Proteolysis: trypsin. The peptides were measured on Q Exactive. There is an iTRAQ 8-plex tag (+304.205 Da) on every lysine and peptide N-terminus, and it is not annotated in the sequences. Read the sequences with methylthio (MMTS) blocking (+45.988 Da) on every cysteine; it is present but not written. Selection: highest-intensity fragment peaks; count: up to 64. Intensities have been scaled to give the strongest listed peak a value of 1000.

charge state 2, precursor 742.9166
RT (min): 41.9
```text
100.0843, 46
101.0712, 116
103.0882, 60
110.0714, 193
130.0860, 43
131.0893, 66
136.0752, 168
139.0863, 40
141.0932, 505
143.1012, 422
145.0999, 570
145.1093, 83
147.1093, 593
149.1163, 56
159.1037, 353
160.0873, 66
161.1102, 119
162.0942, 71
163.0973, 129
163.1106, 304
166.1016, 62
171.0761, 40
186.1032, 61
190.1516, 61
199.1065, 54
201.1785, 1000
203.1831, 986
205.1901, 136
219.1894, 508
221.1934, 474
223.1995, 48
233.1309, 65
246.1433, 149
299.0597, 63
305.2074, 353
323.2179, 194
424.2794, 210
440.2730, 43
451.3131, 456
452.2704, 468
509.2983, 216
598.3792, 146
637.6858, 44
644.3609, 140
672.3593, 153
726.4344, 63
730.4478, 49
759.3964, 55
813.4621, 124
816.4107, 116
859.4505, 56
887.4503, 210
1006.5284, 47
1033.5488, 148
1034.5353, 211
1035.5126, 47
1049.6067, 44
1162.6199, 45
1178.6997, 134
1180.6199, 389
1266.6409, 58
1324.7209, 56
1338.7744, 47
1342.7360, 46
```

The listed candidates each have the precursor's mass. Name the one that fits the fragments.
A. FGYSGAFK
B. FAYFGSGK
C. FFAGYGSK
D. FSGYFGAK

Answer: A
b and y ions that find a matching peak: 10 for A, 3 for B, 3 for C and 5 for D.

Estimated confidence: 99%
Matched peaks:
136.0752: immonium Y
305.2074: tag ion
424.2794: a1
451.3131: y1
452.2704: b1
509.2983: b2
598.3792: y2
644.3609: a3
672.3593: b3
726.4344: y4
759.3964: b4
813.4621: y5
816.4107: b5
859.4505: a6
887.4503: b6
1033.5488: y7